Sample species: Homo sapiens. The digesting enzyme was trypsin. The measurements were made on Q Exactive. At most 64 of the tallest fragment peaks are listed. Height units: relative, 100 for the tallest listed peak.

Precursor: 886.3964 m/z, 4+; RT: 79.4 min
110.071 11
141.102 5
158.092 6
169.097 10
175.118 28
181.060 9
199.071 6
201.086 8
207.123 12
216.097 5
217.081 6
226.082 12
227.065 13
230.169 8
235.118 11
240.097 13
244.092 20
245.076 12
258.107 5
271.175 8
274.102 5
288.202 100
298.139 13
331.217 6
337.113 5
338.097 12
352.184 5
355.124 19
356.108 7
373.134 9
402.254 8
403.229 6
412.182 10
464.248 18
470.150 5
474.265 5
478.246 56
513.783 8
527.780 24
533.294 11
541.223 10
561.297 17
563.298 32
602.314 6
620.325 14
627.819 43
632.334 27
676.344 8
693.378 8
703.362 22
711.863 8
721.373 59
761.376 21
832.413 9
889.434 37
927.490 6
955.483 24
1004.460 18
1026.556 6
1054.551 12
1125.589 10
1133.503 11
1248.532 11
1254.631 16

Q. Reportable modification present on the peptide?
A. Yes, it has a TMT 6/10/11-plex tag on the N-terminus and deamidation on N22.

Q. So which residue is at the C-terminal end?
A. R (arginine).

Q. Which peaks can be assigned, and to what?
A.
ion	m/z
y1+ +R	175.118
y2+ +L	288.202
y3+ +D	403.229
y4+ +A	474.265
y5+ +S	561.297
y6+ +A	632.334
y7+ +E	761.376
y8+ +A	832.413
y9+ +G	889.434
y10+ +N[+0.9840]	1004.460
y11+ +E	1133.503
y12+ +D	1248.532
b1+ +[+229.1629]-T	331.217
b2+ +A	402.254
b3+ +M	533.294
b4+ +S	620.325
b5+ +T	721.373
b7+ +PH	955.483
b7++	478.246
b8+ +V	1054.551
b8++	527.780
b9+ +A	1125.589
b9++	563.298
b10+ +E	1254.631
b10++	627.819
b11++ +P	676.344
b12++ +A	711.863
y1-NH3+	158.092
y2-NH3+	271.175
b4-H2O+	602.314
b5-H2O+	703.362
a5+	693.378
a7+	927.490
a8+	1026.556
int(PA-CO)	141.102
int(PA)	169.097
int(AE)	201.086
int(PH-CO)	207.123
int(EN-CO)	216.097
int(DE-CO)	217.081
int(EN-H2O)	226.082
int(DE-H2O)	227.065
int(PH)	235.118
int(EQ-H2O)	240.097
int(EN)	244.092
int(DE)	245.076
int(EQ)	258.107
int(SAD)	274.102
int(AEP)	298.139
int(ENE-H2O)	355.124
int(ENE)	373.134
int(PAEN)	412.182
int(PAENE)	541.223
imm H	110.071
intact tag	230.169

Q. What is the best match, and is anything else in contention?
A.
  [+229.1629]-TAMSTPHVAEPAENEQDEQDEN[+0.9840]GAEASADLR, 99%

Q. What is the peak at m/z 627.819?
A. The ion b10++ gives the peak at m/z 627.819; it corresponds to the first 10 residues (TAMSTPHVAE), charge 2+.

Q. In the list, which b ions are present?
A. b1, b2, b3, b4, b5, b7, b8, b9, b10, b11 and b12.

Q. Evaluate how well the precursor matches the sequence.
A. That is an error of -0.7 ppm, since the calculated m/z is 886.3970.

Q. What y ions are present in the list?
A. y1, y2, y3, y4, y5, y6, y7, y8, y9, y10, y11 and y12.